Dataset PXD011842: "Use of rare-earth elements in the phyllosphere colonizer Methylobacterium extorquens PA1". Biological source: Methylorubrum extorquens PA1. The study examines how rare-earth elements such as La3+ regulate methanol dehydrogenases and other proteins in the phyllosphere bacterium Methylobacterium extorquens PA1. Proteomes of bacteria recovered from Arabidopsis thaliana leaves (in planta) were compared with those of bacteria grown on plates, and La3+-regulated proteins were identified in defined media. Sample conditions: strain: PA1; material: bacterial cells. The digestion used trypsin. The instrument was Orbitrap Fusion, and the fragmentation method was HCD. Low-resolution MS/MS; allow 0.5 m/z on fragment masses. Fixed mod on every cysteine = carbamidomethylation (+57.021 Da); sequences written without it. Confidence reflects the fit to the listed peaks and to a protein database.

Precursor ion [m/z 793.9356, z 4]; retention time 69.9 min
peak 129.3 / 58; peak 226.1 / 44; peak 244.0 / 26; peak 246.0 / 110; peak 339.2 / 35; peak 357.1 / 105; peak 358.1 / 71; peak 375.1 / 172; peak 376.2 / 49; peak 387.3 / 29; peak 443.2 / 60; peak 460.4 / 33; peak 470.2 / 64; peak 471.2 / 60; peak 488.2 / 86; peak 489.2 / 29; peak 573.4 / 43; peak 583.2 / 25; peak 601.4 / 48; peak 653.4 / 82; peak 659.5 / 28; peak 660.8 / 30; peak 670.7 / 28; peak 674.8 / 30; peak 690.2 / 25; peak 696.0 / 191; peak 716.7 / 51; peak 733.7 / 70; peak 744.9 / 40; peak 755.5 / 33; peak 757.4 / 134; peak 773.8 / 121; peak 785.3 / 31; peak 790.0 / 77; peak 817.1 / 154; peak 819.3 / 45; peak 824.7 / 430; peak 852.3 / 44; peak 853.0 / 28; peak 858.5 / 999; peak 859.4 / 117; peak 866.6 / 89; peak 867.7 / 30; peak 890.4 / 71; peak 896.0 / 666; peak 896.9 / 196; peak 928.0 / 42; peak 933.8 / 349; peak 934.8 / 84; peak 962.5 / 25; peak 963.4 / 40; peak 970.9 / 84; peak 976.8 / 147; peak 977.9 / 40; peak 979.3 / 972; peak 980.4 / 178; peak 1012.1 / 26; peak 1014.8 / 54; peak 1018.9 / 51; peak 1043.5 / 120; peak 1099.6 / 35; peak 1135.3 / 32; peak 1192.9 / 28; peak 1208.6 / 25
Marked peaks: 858.5 is y26³⁺, 979.3 is y20²⁺, 896.0 is y27³⁺, 824.7 is y25³⁺ or b24³⁺, 933.8 is y28³⁺, 696.0 is y21³⁺, 375.1 is b3, 817.1 is y17²⁺, 976.8 is y29³⁺, 757.4 is y23³⁺, 773.8 is y16²⁺, 1043.5 is y21²⁺, 246.0 is b2, 357.1 is b3-H2O, 866.6 is y18²⁺, 488.2 is b4, 653.4 is y20³⁺, 470.2 is b4-H2O, 376.2 is b3 isotope, 601.4 is b5, 744.9 is y15²⁺, 1099.6 is y22²⁺, 1135.3 is y23²⁺, 489.2 is b4 isotope, 1192.9 is y24²⁺, 583.2 is b5-H2O
Peptide: MNELLTSDALKPQVSGGPARPPLVLASASPR [0.99]
Molecular formula: C138H234N40O43S
Monoisotopic mass: 3171.7074 Da
Mass error: +1.9 ppm
Share of listed intensity explained: 72%
Taxon: Methylorubrum extorquens
Neutral mass: 3171.713 Da